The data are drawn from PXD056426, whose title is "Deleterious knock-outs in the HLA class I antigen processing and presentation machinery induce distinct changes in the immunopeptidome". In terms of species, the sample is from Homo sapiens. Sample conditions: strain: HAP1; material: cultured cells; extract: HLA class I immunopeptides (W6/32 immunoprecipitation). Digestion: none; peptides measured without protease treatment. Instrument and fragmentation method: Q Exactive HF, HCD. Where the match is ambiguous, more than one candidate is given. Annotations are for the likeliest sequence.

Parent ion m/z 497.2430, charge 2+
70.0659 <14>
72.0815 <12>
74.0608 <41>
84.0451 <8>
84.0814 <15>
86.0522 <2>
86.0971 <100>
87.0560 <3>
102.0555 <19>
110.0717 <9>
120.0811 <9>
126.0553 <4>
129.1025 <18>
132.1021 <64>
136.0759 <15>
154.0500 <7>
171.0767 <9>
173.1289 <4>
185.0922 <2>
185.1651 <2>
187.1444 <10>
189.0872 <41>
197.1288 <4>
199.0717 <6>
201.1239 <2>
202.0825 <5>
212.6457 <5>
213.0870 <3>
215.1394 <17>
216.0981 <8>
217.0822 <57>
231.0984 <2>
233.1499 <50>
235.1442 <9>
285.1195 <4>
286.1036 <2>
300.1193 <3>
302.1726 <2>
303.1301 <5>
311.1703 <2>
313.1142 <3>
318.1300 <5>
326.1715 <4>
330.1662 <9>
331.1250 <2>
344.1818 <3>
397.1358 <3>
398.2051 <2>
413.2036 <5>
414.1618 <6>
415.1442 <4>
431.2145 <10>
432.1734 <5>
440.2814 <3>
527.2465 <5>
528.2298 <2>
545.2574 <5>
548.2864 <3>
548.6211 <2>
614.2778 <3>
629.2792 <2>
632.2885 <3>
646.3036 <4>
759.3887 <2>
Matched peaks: 132.1021: y1; 233.1499: y2; 217.0822: b2; 330.1662: b3; 431.2145: b4; 545.2574: b5; 632.2885: b6; 215.1394: y2-H2O; 344.1818: y3-H2O; 646.3036: y6-H2O; 759.3887: y7-H2O; 199.0717: b2-H2O; 413.2036: b4-H2O; 527.2465: b5-H2O; 528.2298: b5-NH3; 614.2778: b6-H2O; 189.0872: a2; 302.1726: a3; 202.0825: internal NS; 213.0870: internal ET-H2O; 216.0981: internal TN; 231.0984: internal ET; 285.1195: internal TNS-H2O; 300.1193: internal SET-H2O; 303.1301: internal TNS; 313.1142: internal NSE-H2O; 318.1300: internal SET; 331.1250: internal NSE; 432.1734: internal TNSE; 74.0608: immonium T; 84.0451: immonium E-H2O; 86.0971: immonium L/I; 87.0560: immonium N; 102.0555: immonium E
ID: SEITNSETL (0.99)
PTMs: none
Formula: C40H68N10O19
Monoisotopic mass: 992.4662 Da
Error: +5.3 ppm
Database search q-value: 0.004
Protein: Serine-protein kinase ATM (ATM, Q13315)
Location: 707-715
Organism: Homo sapiens
Neutral mass: 992.471 Da